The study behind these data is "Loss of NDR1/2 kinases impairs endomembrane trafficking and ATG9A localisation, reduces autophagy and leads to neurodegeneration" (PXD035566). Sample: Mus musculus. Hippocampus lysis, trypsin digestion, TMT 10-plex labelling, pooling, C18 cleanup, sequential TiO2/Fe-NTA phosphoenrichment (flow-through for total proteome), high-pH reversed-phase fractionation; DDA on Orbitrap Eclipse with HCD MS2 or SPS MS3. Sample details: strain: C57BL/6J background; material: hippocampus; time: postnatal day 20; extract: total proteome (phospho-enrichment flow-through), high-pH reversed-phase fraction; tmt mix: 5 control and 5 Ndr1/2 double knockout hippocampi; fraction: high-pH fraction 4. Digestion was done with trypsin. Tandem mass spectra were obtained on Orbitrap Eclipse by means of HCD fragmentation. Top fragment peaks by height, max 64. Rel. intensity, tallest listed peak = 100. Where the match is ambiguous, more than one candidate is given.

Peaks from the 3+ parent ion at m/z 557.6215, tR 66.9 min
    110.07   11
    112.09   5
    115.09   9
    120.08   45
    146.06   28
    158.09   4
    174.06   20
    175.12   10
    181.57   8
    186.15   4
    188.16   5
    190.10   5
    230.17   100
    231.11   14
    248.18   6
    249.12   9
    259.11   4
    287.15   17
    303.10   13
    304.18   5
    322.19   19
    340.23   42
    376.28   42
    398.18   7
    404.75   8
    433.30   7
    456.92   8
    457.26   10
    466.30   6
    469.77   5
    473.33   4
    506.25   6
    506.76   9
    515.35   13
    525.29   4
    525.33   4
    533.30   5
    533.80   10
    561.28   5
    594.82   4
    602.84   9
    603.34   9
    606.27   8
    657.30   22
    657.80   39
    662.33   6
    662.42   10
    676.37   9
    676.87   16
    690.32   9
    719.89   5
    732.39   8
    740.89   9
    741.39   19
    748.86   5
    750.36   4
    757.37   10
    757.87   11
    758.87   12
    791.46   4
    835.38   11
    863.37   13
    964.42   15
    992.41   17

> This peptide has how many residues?
10 residues in total.

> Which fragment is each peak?
376.28 = y1 +K(tmt), 340.23 = y3(2+) +FR, 404.75 = y4(2+) +E, 533.30 = y6(2+) +QE, 456.92 = y8(3+) +FR, 174.06 = b1 +(ac)-M, 303.10 = b2 +E, 606.27 = b4 +FR, 863.37 = b6 +QE, 992.41 = b7 +E, 515.35 = y2-17, 662.42 = y3-17, 791.46 = y4-17, 602.84 = y7-17(2+), 676.37 = y8-17(2+), 740.89 = y9-17(2+), 146.06 = a1, 835.38 = a6, 964.42 = a7, 561.28 = int(EFRQ), 112.09 = imm R-17, 120.08 = imm F, 230.17 = cleaved tag, 457.26 = y8(3+) iso1, 603.34 = y7-17(2+) iso1

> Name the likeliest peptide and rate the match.
(ac)-MEFRQEEFRK(tmt)
Certainty: almost certain